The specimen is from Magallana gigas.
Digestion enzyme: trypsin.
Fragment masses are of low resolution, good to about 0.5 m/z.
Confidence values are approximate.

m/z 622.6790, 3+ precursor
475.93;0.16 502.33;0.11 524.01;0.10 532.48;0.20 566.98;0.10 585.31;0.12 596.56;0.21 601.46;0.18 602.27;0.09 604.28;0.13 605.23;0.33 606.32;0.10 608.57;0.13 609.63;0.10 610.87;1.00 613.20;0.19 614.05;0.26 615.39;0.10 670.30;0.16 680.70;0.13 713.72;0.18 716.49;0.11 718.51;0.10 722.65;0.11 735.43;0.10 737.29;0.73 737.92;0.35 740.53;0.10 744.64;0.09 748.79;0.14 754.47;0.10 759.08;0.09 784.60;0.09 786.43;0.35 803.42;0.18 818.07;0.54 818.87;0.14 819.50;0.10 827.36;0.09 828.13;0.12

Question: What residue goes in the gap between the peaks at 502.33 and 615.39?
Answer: Spacing 113.06 -> leucine or isoleucine (L/I), residue mass 113.08.

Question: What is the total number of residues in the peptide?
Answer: 16 amino acid residues.

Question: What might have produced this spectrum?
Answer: NPFVHNLQLSTLDIVR [very strong, 99%]

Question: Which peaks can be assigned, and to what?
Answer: 502.33: y4, 615.39: y5, 716.49: y6, 803.42: y7, 754.47: y13^2+, 828.13: y14^2+, 475.93: b8^2+, 532.48: b9^2+, 740.53: b13^2+

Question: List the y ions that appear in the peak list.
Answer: y4, y5, y6, y7, y13 and y14.

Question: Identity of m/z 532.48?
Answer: It is b9^2+ at m/z 532.48: the first 9 residues (NPFVHNLQL), charge 2+.

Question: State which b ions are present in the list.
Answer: b8, b9 and b13.